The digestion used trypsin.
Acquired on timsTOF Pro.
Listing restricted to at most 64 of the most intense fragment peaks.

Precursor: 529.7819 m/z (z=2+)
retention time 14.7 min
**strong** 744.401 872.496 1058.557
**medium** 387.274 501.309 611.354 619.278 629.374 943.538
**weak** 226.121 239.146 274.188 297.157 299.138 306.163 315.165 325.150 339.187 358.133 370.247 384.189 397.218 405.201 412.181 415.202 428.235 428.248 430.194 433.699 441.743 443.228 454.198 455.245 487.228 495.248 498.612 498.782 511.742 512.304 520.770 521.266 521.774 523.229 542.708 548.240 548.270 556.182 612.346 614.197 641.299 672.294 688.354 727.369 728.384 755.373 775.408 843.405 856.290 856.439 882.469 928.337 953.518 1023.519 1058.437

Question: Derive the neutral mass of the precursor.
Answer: Subtract 1.00728 from the m/z and multiply the result by 2: 1057.549 Da.

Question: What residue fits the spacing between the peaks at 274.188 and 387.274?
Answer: The gap is 113.086, which matches leucine or isoleucine (L/I), residue mass 113.084.

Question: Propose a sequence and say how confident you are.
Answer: DAKDQNIVR (0.99)

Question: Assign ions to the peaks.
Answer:
y2: 274.188
y3: 387.274
y4: 501.309
y5: 629.374
y6: 744.401
y7: 872.496
y8: 943.538
b3: 315.165
b4: 430.194
b6: 672.294
y3-NH3: 370.247
y5-NH3: 612.346
y6-NH3: 727.369
y7-NH3²⁺: 428.235
b3-H2O: 297.157
b4-H2O: 412.181
b7-H2O²⁺: 384.189
parent-H2O²⁺: 520.770
parent-NH3²⁺: 521.266
parent: 1058.557
int AKDQ: 443.228

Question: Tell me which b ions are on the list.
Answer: b3, b4 and b6.

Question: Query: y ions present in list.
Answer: y2, y3, y4, y5, y6, y7 and y8.

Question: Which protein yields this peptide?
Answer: LPS export ABC transporter periplasmic protein LptC (CCNA_01226, A0A0H3C7M2), residues 97 to 105.